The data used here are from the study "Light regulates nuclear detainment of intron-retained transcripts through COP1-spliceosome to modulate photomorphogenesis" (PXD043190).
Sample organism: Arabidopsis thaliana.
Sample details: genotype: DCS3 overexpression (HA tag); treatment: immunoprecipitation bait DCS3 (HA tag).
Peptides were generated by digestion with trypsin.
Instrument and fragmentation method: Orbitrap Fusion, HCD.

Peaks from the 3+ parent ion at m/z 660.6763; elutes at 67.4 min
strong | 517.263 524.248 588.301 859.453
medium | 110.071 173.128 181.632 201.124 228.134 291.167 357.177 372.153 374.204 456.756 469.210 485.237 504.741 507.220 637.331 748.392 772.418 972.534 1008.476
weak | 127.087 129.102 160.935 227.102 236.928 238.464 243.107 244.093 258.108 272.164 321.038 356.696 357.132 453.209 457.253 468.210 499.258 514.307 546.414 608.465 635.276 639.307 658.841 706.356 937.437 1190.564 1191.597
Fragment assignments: y3 291.167 | y5 517.263 | y6 588.301 | y8 772.418 | y9 859.453 | y10 972.534 | y16^2+ 748.392 | b2 228.134 | b3 357.177 | b4 485.237 | b6 639.307 | b9 937.437 | b10 1008.476 | y1-H2O 129.102 | b4-NH3 468.210 | int LS-CO 173.128 | int LS 201.124 | int PE 227.102 | int NE 244.093 | int EQ 258.108 | int NEQ 372.153 | int PGPSN 453.209 | int PGPSNA 524.248
Possible peptides:
#1 INEQPGPSNALSLAAPEGSK | strong, 90%
PTMs: none | Formula: C84H138N24O31 | Calculated mass: 1978.9960 Da | Share of listed intensity explained: 71% | Bonds covered: 11 of 19 | Precursor neutral mass: 1979.007 Da